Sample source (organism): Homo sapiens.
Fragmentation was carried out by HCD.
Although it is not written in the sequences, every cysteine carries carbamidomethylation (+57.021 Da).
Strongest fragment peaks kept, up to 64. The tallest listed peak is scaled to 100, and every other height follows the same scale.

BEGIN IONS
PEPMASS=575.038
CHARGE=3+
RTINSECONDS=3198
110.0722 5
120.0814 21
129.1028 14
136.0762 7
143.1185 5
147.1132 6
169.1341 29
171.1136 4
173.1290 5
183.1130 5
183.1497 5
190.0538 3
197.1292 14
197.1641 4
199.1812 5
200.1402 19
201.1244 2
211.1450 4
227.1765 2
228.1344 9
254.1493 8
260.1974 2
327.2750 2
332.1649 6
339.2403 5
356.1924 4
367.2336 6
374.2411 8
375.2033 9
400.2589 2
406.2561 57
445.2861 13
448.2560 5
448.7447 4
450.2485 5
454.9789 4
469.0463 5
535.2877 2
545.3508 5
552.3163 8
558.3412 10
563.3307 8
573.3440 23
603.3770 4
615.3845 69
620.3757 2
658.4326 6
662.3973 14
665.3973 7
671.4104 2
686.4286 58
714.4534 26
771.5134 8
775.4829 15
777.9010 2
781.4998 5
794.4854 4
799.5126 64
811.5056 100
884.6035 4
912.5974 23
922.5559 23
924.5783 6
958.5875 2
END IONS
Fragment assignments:
- 129.1028: y1-H2O
- 143.1185: internal GI-CO
- 147.1132: y1
- 169.1341: internal PV-CO
- 171.1136: internal GI
- 173.1290: internal LS-CO
- 183.1130: internal LS-H2O
- 183.1497: internal LP-CO
- 197.1292: internal PV
- 199.1812: internal II-CO
- 200.1402: internal NL-CO
- 201.1244: internal LS
- 211.1450: internal LP
- 227.1765: internal II
- 228.1344: internal NL
- 254.1493: internal PVG
- 260.1974: y2
- 332.1649: internal LSM
- 356.1924: internal GIAN
- 367.2336: internal LPVG
- 374.2411: y3
- 400.2589: b7^2+
- 406.2561: y8^2+
- 545.3508: a5
- 552.3163: internal PVGIAN
- 573.3440: b5
- 615.3845: y6
- 658.4326: a6
- 686.4286: b6
- 714.4534: y7
- 771.5134: a7
- 781.4998: b7-H2O
- 794.4854: y8-NH3
- 799.5126: b7
- 811.5056: y8
- 884.6035: a8
- 912.5974: b8
Possible identities: {"KLSMIILLPVGIANLK": 0.99}
Theoretical neutral mass: 1722.0841 Da; Explained intensity: 77%; Bond coverage: 9 of 15; Organism: Homo sapiens; Neutral mass: 1722.092 Da; Order taken from the database: K1-I5, G11-A13